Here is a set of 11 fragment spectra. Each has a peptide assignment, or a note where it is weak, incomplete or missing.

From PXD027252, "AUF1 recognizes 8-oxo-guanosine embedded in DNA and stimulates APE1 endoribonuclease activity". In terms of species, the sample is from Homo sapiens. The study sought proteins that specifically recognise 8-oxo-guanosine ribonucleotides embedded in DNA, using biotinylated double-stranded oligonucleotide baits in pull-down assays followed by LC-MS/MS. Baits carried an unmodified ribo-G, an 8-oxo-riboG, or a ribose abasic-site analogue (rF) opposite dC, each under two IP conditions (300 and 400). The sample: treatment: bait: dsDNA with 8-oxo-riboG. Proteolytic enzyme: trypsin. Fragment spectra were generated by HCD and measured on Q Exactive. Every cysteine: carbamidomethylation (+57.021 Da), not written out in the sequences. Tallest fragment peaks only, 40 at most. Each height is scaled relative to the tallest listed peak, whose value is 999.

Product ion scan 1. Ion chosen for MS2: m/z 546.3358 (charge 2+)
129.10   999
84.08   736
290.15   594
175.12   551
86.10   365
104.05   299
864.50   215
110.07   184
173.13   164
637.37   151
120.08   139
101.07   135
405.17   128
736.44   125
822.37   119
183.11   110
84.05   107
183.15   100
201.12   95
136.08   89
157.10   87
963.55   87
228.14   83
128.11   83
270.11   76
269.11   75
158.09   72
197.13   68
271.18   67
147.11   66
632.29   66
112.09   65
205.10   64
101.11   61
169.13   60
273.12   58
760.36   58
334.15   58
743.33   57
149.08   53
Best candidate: KVQVSYVIR
Estimated confidence: high
Protein's organism: Homo sapiens | Neutral mass: 1090.657 Da
Ions assigned:
imm K-NH3: 84.08
y1: 175.12
imm L/I: 86.10
y7: 864.50
y5: 637.37
imm Q: 101.07
y6: 736.44
imm Q-NH3: 84.05
imm Y: 136.08
y1-NH3: 158.09
y2-NH3: 271.18
imm R-NH3: 112.09
a1: 101.11

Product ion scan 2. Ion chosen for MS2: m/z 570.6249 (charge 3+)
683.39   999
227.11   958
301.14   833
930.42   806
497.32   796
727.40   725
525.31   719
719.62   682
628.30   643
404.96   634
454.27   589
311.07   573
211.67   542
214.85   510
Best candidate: SRPLATGPSSQSHQEK
Estimated confidence: fairly high
Protein's organism: Homo sapiens | Neutral mass: 1708.853 Da
Ions assigned:
b7: 683.39
b2-NH3: 227.11
y8: 930.42
a5: 497.32
b5: 525.31
y5: 628.30
b4: 454.27

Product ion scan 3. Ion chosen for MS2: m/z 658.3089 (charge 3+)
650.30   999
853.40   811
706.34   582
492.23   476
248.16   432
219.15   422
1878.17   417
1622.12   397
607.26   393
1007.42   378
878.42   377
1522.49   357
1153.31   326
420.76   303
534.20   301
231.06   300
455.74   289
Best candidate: KFMQDPMEIFVDDETK
Estimated confidence: fairly high
Protein's organism: Homo sapiens | Neutral mass: 1971.905 Da
Ions assigned:
b5: 650.30
y7: 853.40
y6: 706.34
y4: 492.23
y2: 248.16
y5: 607.26
b8: 1007.42
int(DD): 231.06

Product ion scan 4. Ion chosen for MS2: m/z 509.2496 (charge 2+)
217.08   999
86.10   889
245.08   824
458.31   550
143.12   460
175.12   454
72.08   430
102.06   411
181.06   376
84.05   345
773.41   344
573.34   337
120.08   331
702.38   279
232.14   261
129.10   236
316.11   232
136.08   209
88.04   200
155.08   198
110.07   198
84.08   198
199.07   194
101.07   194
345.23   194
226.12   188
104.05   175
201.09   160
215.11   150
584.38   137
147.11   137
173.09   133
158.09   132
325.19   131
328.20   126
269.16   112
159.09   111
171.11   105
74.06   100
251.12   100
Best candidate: DEAEDLLGR
Estimated confidence: high
Protein's organism: Homo sapiens | Neutral mass: 1016.485 Da
Ions assigned:
a2: 217.08
imm L/I: 86.10
b2: 245.08
y4: 458.31
int(LG-CO): 143.12
y1: 175.12
imm E: 102.06
imm E-H2O: 84.05
y7: 773.41
y5: 573.34
y6: 702.38
y2: 232.14
b3: 316.11
a1: 88.04
y3: 345.23
int(EA): 201.09
y2-NH3: 215.11
int(EA-CO): 173.09
y1-NH3: 158.09
y3-NH3: 328.20
int(LG): 171.11

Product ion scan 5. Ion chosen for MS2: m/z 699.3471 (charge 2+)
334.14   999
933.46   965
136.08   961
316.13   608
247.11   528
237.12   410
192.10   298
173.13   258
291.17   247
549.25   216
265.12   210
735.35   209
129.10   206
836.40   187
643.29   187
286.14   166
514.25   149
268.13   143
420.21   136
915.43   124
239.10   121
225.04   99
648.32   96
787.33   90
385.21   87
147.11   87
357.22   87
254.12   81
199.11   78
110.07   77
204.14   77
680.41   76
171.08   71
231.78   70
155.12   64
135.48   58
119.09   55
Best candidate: YTSIPTSVEESGK
Estimated confidence: high
Protein's organism: Homo sapiens | Neutral mass: 1396.680 Da
Ions assigned:
b3-H2O: 334.14
y9: 933.46
imm Y: 136.08
b2-H2O: 247.11
a2: 237.12
y3: 291.17
y5: 549.25
b2: 265.12
y7: 735.35
y1-H2O: 129.10
y8: 836.40
int(PTS): 286.14
int(PTSVE): 514.25
int(PTS-H2O): 268.13
y4: 420.21
y9-H2O: 915.43
y6: 648.32
int(PTSV): 385.21
y1: 147.11
int(PT): 199.11
y2: 204.14

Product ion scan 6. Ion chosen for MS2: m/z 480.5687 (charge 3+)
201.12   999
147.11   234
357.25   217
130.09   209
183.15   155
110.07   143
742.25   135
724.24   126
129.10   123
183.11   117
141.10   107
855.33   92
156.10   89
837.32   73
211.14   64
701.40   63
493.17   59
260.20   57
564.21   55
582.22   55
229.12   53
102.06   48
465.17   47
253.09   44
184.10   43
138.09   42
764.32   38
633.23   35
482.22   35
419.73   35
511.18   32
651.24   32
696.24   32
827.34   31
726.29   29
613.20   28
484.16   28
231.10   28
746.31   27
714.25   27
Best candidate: DLEEDHACIPIK
Estimated confidence: high
Protein's organism: Homo sapiens | Neutral mass: 1438.684 Da
Ions assigned:
a2: 201.12
y1: 147.11
y3: 357.25
y1-NH3: 130.09
int(IP-CO): 183.15
imm H: 110.07
y1-H2O: 129.10
int(IP): 211.14
y6: 701.40
y2: 260.20
b2: 229.12
imm E: 102.06
int(DH): 253.09
int(HACI): 482.22
y7 2+: 419.73
int(EEDH): 511.18
int(DHAC): 484.16

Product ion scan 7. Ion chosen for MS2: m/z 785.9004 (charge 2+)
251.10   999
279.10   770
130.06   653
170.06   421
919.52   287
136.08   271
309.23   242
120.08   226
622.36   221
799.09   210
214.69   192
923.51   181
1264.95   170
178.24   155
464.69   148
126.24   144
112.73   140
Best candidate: DYIMEPSIFNTLK
Estimated confidence: fairly high
Protein's organism: Homo sapiens | Neutral mass: 1569.786 Da
Ions assigned:
a2: 251.10
b2: 279.10
y8: 919.52
imm Y: 136.08
imm F: 120.08
y5: 622.36

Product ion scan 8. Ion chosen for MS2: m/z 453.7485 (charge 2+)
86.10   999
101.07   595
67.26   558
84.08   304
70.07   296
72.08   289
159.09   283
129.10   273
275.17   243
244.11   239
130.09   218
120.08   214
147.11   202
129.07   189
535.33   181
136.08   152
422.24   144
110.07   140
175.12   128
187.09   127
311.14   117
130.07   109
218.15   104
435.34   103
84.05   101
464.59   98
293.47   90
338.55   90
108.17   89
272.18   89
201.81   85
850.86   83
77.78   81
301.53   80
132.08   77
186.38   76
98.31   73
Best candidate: GAGWLFGAK
Estimated confidence: high
Protein's organism: Homo sapiens | Neutral mass: 905.482 Da
Ions assigned:
imm L/I: 86.10
a2: 101.07
imm K-NH3: 84.08
imm W: 159.09
y1-H2O: 129.10
y3: 275.17
int(GW): 244.11
y1-NH3: 130.09
imm F: 120.08
y1: 147.11
b2: 129.07
y5: 535.33
y4: 422.24
y2: 218.15

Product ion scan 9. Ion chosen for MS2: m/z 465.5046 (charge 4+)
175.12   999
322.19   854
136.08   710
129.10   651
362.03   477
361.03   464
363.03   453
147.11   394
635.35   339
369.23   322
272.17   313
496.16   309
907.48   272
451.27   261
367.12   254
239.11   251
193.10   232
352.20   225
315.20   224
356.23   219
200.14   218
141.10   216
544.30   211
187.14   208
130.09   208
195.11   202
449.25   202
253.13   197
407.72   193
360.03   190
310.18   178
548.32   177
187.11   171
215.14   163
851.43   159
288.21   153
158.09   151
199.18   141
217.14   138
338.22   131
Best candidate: KQVMGLITHTDSPYIR
Estimated confidence: high
Protein's organism: Homo sapiens | Neutral mass: 1857.989 Da
Ions assigned:
y1: 175.12
imm Y: 136.08
y5: 635.35
y3: 451.27
int(ITH): 352.20
b3: 356.23
b5: 544.30
y4: 548.32
y7: 851.43
y2: 288.21
y1-NH3: 158.09
b3-H2O: 338.22

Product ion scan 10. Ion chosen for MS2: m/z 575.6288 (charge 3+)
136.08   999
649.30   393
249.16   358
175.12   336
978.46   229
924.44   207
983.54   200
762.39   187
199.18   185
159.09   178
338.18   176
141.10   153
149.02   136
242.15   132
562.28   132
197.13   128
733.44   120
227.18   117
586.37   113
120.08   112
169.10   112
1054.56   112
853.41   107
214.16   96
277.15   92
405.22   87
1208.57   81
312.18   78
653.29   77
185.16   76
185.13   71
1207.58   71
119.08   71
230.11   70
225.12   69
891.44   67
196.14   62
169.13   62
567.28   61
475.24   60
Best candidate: YLQLTQSELSSYHR
Estimated confidence: high
Protein's organism: Homo sapiens | Neutral mass: 1723.865 Da
Ions assigned:
imm Y: 136.08
y5: 649.30
a2: 249.16
y1: 175.12
y8: 978.46
y6: 762.39
int(LQ): 242.15
y4: 562.28
int(LQ-CO): 214.16
b2: 277.15
b3: 405.22
y2: 312.18
y10: 1207.58
int(TQ): 230.11
y7: 891.44
y3: 475.24

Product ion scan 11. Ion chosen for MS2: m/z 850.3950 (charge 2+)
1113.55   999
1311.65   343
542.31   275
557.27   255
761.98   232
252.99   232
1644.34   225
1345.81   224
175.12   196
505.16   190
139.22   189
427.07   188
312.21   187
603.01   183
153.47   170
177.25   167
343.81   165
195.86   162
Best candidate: GDSEPTPGCSGLGPGGVR
Estimated confidence: low
Neutral mass: 1698.775 Da
Ions assigned:
y12: 1113.55
y14: 1311.65
y6: 542.31
y12 2+: 557.27
y1: 175.12